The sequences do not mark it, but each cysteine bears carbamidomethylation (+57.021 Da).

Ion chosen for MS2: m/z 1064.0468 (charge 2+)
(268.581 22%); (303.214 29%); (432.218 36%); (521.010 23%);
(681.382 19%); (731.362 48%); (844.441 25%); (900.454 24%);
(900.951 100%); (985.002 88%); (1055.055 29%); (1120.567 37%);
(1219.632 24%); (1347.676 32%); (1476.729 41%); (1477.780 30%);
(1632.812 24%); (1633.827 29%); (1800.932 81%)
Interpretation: GTPAPAGVEQVFEIALDGAER, probable
Formula: C93H147N25O32 | Precursor error: +6.9 ppm | Precursor neutral mass: 2126.079 Da | Order not shown by the fragments: G1-T2, P3-A4, P5-A6, G7-V8, F12-E13, A15-D17, G18-R21
Ions assigned: 432.22 = y4; 731.36 = y7; 844.44 = y8; 900.95 = y17 2+; 985.00 = y19 2+; 1055.06 = p-H2O 2+; 1120.57 = y10; 1219.63 = y11; 1347.68 = y12; 1476.73 = y13; 1632.81 = y15; 1633.83 = y15 13C; 1800.93 = y17

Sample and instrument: The material is from Myxococcus xanthus. Experimental condition: material: cells; treatment: biotin 100 µM and cephalexin 35 µg/ml; time: 4 h; medium: 1% CTT liquid medium; extract: streptavidin enrichment of biotinylated proteins, on-bead tryptic digest. Proteolysis was carried out with trypsin. MS/MS on Orbitrap Exploris 480, fragmentation by HCD.